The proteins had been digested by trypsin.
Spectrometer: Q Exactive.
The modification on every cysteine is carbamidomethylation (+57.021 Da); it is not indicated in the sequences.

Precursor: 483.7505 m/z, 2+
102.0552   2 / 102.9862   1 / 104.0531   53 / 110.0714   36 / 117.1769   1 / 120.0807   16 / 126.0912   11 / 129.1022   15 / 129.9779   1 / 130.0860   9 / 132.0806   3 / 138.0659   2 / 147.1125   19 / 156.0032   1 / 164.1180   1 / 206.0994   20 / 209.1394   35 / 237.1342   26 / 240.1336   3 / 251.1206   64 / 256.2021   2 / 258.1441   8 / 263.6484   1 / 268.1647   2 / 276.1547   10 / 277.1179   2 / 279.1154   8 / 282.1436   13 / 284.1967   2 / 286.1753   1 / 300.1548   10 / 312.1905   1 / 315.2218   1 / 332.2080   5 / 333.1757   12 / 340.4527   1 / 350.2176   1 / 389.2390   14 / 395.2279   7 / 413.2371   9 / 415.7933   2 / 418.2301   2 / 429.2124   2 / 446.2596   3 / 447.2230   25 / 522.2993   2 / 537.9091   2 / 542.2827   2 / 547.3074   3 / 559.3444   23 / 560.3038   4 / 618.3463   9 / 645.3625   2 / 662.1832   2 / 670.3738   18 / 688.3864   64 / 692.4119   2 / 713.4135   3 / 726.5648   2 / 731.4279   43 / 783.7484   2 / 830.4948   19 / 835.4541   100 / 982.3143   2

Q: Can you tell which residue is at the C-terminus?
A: That is lysine (K).

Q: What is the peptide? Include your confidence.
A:
1. MFEK[Acetyl]LEK: very high, 99%

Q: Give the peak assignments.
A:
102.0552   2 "Imm-E" / 102.9862   1 "?" / 104.0531   53 "Imm-M" / 110.0714   36 "?" / 117.1769   1 "?" / 120.0807   16 "Imm-F" / 126.0912   11 "Imm-K(ac)-NH3" / 129.1022   15 "y1-H2O" / 129.9779   1 "?" / 130.0860   9 "y1-NH3" / 132.0806   3 "?" / 138.0659   2 "?" / 147.1125   19 "y1" / 156.0032   1 "?" / 164.1180   1 "?" / 206.0994   20 "?" / 209.1394   35 "?" / 237.1342   26 "?" / 240.1336   3 "?" / 251.1206   64 "a2" / 256.2021   2 "internal K[Acetyl]L-CO" / 258.1441   8 "y2-H2O" / 263.6484   1 "?" / 268.1647   2 "?" / 276.1547   10 "y2" / 277.1179   2 "internal FE" / 279.1154   8 "b2" / 282.1436   13 "internal EK[Acetyl]-H2O" / 284.1967   2 "internal K[Acetyl]L" / 286.1753   1 "?" / 300.1548   10 "internal EK[Acetyl]" / 312.1905   1 "?" / 315.2218   1 "?" / 332.2080   5 "?" / 333.1757   12 "?" / 340.4527   1 "?" / 350.2176   1 "?" / 389.2390   14 "y3" / 395.2279   7 "internal EK[Acetyl]L-H2O" / 413.2371   9 "internal EK[Acetyl]L" / 415.7933   2 "?" / 418.2301   2 "y6++" / 429.2124   2 "internal FEK[Acetyl]-H2O" / 446.2596   3 "?" / 447.2230   25 "internal FEK[Acetyl]" / 522.2993   2 "?" / 537.9091   2 "?" / 542.2827   2 "internal EK[Acetyl]LE" / 547.3074   3 "?" / 559.3444   23 "y4" / 560.3038   4 "internal FEK[Acetyl]L" / 618.3463   9 "?" / 645.3625   2 "?" / 662.1832   2 "?" / 670.3738   18 "y5-H2O" / 688.3864   64 "y5" / 692.4119   2 "?" / 713.4135   3 "?" / 726.5648   2 "?" / 731.4279   43 "?" / 783.7484   2 "?" / 830.4948   19 "?" / 835.4541   100 "y6" / 982.3143   2 "?"
Further peaks fit a co-eluting peptide: HVLATLGEK (2+), giving b2 at 237.1342, y3 at 333.1757, b3 at 350.2176, y4 at 446.2596, b5 at 522.2993, y5 at 547.3074, y6 at 618.3463, b7 at 692.4119, y7 at 731.4279, y8 at 830.4948